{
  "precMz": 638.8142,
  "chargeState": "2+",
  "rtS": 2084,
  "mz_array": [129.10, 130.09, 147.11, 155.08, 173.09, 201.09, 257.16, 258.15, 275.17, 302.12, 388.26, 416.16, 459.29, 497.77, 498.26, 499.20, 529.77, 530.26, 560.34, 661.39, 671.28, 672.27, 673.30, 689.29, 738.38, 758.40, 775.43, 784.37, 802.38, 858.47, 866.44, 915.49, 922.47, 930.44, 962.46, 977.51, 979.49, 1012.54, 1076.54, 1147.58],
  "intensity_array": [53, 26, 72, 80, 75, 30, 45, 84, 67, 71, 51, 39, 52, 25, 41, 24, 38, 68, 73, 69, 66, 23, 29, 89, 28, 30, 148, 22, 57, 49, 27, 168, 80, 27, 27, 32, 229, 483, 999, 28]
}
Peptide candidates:
  EAPGM(ox)NTTALQK	near certain
Modifications: oxidation on M5; Chemical formula: C52H89N15O20S; Matched intensity: 87%; Backbone bonds with an ion: 11 of 11; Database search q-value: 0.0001; Measured neutral mass: 1275.614 Da; Order not shown by the fragments: none
Peak identities:
m/z 129.10: y1-H2O
m/z 130.09: y1-NH3
m/z 147.11: y1
m/z 155.08: internal PG
m/z 173.09: a2
m/z 201.09: b2
m/z 257.16: y2-H2O
m/z 258.15: y2-NH3
m/z 275.17: y2
m/z 302.12: internal PGM(ox)
m/z 388.26: y3
m/z 416.16: internal PGM(ox)N
m/z 459.29: y4
m/z 529.77: y10-H2O^2+
m/z 530.26: y10-NH3^2+
m/z 560.34: y5
m/z 661.39: y6
m/z 758.40: y7-NH3
m/z 775.43: y7
m/z 858.47: y8-CH4SO
m/z 915.49: y9-CH4SO
m/z 922.47: y8
m/z 962.46: y9-NH3
m/z 979.49: y9
m/z 1012.54: y10-CH4SO
m/z 1076.54: y10
m/z 1147.58: y11

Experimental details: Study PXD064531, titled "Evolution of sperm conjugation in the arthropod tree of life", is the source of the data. Sample conditions: organism: Cuerna striata; material: spermatostyles (pooled from several males); extract: SDS-PAGE gel slice, in-gel tryptic digest; fraction: gel slice 3. Proteolysis: trypsin. Spectrometer: Orbitrap Fusion Lumos.